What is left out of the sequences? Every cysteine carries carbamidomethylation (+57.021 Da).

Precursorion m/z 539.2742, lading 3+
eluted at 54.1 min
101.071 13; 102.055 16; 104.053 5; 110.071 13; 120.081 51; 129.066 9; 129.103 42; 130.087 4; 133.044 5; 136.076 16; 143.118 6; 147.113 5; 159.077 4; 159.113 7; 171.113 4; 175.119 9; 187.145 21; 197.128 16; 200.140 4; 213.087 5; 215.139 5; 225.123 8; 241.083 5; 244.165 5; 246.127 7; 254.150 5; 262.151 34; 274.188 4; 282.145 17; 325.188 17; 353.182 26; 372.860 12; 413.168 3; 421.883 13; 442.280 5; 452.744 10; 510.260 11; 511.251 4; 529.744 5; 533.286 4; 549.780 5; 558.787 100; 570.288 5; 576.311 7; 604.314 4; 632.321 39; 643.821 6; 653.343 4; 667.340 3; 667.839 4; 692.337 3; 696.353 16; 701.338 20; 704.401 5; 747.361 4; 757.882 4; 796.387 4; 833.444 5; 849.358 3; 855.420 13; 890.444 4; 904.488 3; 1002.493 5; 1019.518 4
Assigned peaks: 175.119 y1; 262.151 y2; 576.311 y5; 704.401 y6; 833.444 y7; 904.488 y8; 452.744 y8(2+); 1019.518 y9; 510.260 y9(2+); 558.787 y10(2+); 632.321 y11(2+); 667.839 y12(2+); 696.353 y13(2+); 225.123 b2; 282.145 b3; 353.182 b4; 1002.493 y9-NH3; 549.780 y10-H2O(2+); 197.128 a2; 254.150 a3; 325.188 a4; 129.066 GA internal; 143.118 IG-CO internal; 171.113 IG internal; 200.140 KA internal; 213.087 PD internal; 413.168 PDAE internal; 101.071 imm. Q; 102.055 imm. E; 120.081 imm. F
Top candidate: [Gln->pyro-Glu]-QIGAFPDAEKAKDSR (confidence 0.99)
Elemental formula: C70H110N20O24; Theoretical neutral mass: 1614.8002 Da; Precursor mass error: +0.4 ppm; Bonds covered: 11 of 14; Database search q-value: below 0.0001; Neutral mass: 1614.801 Da

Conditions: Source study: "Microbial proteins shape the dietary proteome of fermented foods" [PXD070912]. Conditions of this sample: material: tempeh; extract: SDS lysate, S-Trap tryptic peptides. enzyme=trypsin. Peptides were fragmented with HCD and the spectra were recorded on Orbitrap Exploris 480.